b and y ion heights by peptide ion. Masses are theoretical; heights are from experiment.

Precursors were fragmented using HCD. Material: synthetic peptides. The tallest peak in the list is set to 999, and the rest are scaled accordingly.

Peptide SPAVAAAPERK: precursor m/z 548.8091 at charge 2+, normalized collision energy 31
{147.1128, 105} y1
{185.0921, 191} b2
{256.1292, 615} b3
{303.2139, 50} y2
{355.1976, 329} b4
{421.2481, 61} y8++
{426.2347, 203} b5
{456.7667, 63} y9++
{497.2718, 110} b6
{505.2931, 173} y10++
{529.3093, 303} y4
{568.3090, 83} b7
{600.3464, 275} y5
{671.3835, 484} y6
{742.4206, 999} y7
{841.4890, 244} y8
{912.5261, 176} y9

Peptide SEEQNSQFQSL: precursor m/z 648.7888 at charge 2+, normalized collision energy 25
{132.1019, 297} y1
{217.0819, 247} b2
{219.1339, 999} y2
{346.1245, 200} b3
{347.1925, 181} y3
{474.1831, 180} b4
{494.2609, 238} y4
{588.2260, 207} b5
{675.2580, 201} b6
{709.3515, 101} y6
{803.3166, 337} b7
{823.3945, 65} y7
{950.3850, 271} b8
{1078.4436, 239} b9

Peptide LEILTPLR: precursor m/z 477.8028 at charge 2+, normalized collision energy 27
{175.1190, 69} y1
{243.1339, 999} b2
{356.2180, 302} b3
{356.7394, 50} y6++
{385.2558, 237} y3
{469.3021, 31} b4
{486.3035, 528} y4
{599.3875, 662} y5
{712.4716, 901} y6
{841.5142, 143} y7

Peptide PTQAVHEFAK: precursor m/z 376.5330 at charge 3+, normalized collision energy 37
{147.1128, 999} y1
{183.1128, 59} y3++
{199.1077, 215} b2
{218.1499, 636} y2
{316.1635, 244} y5++
{317.6690, 417} b6++
{327.1663, 337} b3
{365.2183, 585} y3
{382.1903, 160} b7++
{398.2034, 525} b4
{401.2163, 120} y7++
{494.2609, 378} y4
{497.2718, 167} b5
{631.3198, 466} y5
{730.3882, 107} y6
{801.4254, 227} y7

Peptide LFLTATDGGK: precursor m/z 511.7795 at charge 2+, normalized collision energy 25
{147.1128, 91} y1
{261.1557, 791} y3
{261.1598, 791} b2
{374.2438, 93} b3
{381.7032, 96} y8++
{548.2675, 206} y6
{649.3151, 594} y7
{762.3992, 999} y8
{762.4033, 999} b7
{909.4677, 200} y9

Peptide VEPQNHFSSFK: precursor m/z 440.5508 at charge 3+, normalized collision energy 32
{147.1128, 369} y1
{229.1183, 507} b2
{294.1812, 169} y2
{308.1605, 23} y5++
{376.6899, 58} y6++
{381.2133, 110} y3
{433.7114, 67} y7++
{468.2453, 276} y4
{497.7407, 72} y8++
{546.2671, 999} y9++
{615.3137, 295} y5
{752.3726, 192} y6
{866.4155, 404} y7
{994.4741, 108} y8

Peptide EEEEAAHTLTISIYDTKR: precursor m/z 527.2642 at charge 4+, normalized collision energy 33
{175.1190, 243} y1
{202.6344, 75} y3++
{259.0925, 131} b2
{260.1479, 54} y4++
{303.2139, 32} y2
{341.6796, 306} y5++
{398.2216, 109} y6++
{404.2616, 248} y3
{441.7376, 263} y7++
{483.2683, 63} y12+++
{498.2797, 55} y8++
{506.9473, 61} y13+++
{519.2885, 465} y4
{530.6264, 105} y14+++
{548.8035, 57} y9++
{573.6406, 42} y15+++
{616.6548, 32} y16+++
{656.3068, 90} b12++
{682.3519, 999} y5
{724.3988, 276} y12++
{795.4359, 272} y6
{882.4680, 444} y7
{924.4785, 26} y16++
{995.5520, 59} y8
{1096.5997, 48} y9